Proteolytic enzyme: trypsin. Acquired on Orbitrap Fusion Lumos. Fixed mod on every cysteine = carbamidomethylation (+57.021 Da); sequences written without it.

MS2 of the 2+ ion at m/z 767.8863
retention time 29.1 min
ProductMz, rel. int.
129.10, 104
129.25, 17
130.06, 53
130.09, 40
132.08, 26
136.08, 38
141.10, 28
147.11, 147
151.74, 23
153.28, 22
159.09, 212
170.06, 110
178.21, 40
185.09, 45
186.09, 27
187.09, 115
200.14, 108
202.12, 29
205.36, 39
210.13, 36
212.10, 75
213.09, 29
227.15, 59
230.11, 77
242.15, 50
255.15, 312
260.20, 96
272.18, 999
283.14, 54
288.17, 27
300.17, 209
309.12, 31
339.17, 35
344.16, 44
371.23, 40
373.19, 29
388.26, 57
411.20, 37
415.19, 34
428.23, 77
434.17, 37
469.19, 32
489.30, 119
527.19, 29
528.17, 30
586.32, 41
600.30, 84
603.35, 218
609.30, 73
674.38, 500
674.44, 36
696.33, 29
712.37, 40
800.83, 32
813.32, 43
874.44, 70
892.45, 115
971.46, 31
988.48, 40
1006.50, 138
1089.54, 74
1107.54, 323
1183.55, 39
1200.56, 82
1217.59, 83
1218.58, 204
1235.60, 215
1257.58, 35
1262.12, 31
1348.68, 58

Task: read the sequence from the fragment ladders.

Precursor record: m/z 767.8863 | charge 2+ | neutral mass 1533.758 Da.

From a start of water plus a proton (19.018), the y ions read from the C-terminal end:
y1 147.11: +128.09 = K
y2 260.20: +113.09 = L/I
y3 388.26: +128.06 = Q
y4 489.30: +101.04 = T
y5 603.35: +114.05 = N
y6 674.38: +71.03 = A
y ion 892.45: +218.07 = tentatively A + M(+15.99), or M + S, order unknown
y ion 1006.50: +114.05 = N
y ion 1107.54: +101.04 = T
y ion 1235.60: +128.06 = Q
y ion 1348.68: +113.08 = L/I
Spacing between the final y ion and MH+: 186.09 = W

b ions, from the N-terminus, starting at a proton (1.007):
b2 300.17: +299.16 = tentatively L/I + W, order unknown
b3 428.23: +128.06 = Q

Reading, N- to C-terminus: WLQTN<gap 218.07>ANTQLK (unresolved stretches are given as masses). L = Leu or Ile.

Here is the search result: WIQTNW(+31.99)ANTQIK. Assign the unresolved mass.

W(+31.99) weighs 218.069, for the gap of 218.07.
Its calculated mass is 1533.758 Da, and the precursor gives 1533.758.

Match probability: 90%
What each peak is: 147.11 = y1 | 260.20 = y2 | 388.26 = y3 | 489.30 = y4 | 603.35 = y5 | 674.38 = y6 | 892.45 = y7 | 1006.50 = y8 | 1107.54 = y9 | 1235.60 = y10 | 1348.68 = y11 | 300.17 = b2 | 428.23 = b3 | 129.10 = y1-H2O | 130.09 = y1-NH3 | 371.23 = y3-NH3 | 586.32 = y5-NH3 | 874.44 = y7-H2O | 988.48 = y8-H2O | 1089.54 = y9-H2O | 1217.59 = y10-H2O | 1218.58 = y10-NH3 | 609.30 = y10-H2O++ | 411.20 = b3-NH3 | 272.18 = a2 | 186.09 = int. AN | 202.12 = int. QT-CO | 212.10 = int. QT-H2O | 230.11 = int. QT | 242.15 = int. IQ | 344.16 = int. QTN | 415.19 = int. ANTQ | 434.17 = int. TNW(+31.99) | 159.09 = imm. W